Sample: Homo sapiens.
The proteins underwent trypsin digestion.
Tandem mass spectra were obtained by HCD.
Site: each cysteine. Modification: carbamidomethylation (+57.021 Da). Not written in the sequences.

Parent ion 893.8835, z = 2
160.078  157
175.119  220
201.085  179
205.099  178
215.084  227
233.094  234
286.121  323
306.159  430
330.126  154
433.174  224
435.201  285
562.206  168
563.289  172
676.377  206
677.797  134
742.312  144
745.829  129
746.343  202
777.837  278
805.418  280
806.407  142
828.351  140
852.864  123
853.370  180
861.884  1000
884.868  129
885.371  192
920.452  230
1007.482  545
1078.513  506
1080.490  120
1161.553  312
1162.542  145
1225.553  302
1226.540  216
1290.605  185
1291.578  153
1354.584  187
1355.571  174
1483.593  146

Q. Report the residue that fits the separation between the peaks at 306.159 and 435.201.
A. Taking the difference yields 129.042, in agreement with glutamate (E), residue mass 129.043.

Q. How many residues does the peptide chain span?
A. Peptide length = 15 residues.

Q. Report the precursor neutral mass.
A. Evaluating 2 × (m/z − 1.00728) gives 1785.752 Da.

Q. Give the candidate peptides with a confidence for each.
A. MTAEEM(ox)ASDELKEMR (prob. 99%)

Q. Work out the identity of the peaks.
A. 175.12 [y1], 306.16 [y2], 435.20 [y3], 563.29 [y4], 676.38 [y5], 805.42 [y6], 920.45 [y7], 1007.48 [y8], 1078.51 [y9], 1225.55 [y10], 1354.58 [y11], 677.80 [y11²⁺], 742.31 [y12²⁺], 777.84 [y13²⁺], 828.35 [y14²⁺], 233.09 [b2], 433.17 [b4], 562.21 [b5], 1161.55 [y10-CH4SO], 215.08 [b2-H2O], 286.12 [b3-H2O], 205.10 [a2], 861.88 [prec-CH4SO²⁺], 884.87 [prec-H2O²⁺], 885.37 [prec-NH3²⁺], 201.09 [internal AE], 330.13 [internal AEE]

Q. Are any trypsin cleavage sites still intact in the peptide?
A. Yes, 1: after K12.

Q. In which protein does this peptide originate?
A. Transcription elongation factor A protein 1 (TCEA1, P23193), residues 223 to 237.

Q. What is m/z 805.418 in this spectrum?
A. The signal at m/z 805.418 is annotated y6: the last 6 residues (ELKEMR), charge 1+.